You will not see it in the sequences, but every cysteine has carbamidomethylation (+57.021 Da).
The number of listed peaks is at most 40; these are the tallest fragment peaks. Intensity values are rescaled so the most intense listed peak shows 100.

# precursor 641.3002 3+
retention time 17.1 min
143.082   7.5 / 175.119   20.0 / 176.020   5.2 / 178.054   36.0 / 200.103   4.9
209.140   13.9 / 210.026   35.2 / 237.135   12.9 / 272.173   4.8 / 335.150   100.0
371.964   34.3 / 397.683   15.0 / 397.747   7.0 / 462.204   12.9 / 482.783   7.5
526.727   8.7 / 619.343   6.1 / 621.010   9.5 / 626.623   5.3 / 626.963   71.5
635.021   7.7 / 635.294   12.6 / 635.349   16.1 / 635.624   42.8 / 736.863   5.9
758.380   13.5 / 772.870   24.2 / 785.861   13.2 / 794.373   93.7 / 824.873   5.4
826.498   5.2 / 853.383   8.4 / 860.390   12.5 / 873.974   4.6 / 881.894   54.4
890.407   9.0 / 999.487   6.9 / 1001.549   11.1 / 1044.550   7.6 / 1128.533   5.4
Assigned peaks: 175.12 y1, 335.15 y2, 397.68 y6++, 462.20 y7++, 526.73 y8++, 890.41 y16++, 143.08 b1, 200.10 b2, 999.49 b10, 1128.53 b11, 736.86 b14++, 824.87 y14-NH3++, 853.38 y15-NH3++, 881.89 y16-NH3++, 785.86 b15-NH3++, 635.29 parent-H2O+++, 635.62 parent-NH3+++
Proposed peptides: {"[Carbamyl]-VGGGGLRTEEETSRDCR": 0.85, "something else": 0.15}
Formula: C73H124N28O31S
Monoisotopic mass: 1920.8708 Da
Precursor error: +4.1 ppm
Backbone bonds with an ion: 8 of 16
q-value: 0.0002
From protein: Glycosyltransferase-like protein (NITINOP_2431, A0A0S4KY28)
Position in protein: 2-18
Observed mass: 1920.879 Da
Residues whose order the peaks leave open: G3-E9, T12-R14

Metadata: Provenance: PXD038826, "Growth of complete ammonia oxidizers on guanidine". The sample was taken from Candidatus Nitrospira inopinata. Proteolysis was carried out with trypsin. Peptides were fragmented with HCD and the spectra were recorded on Q Exactive HF.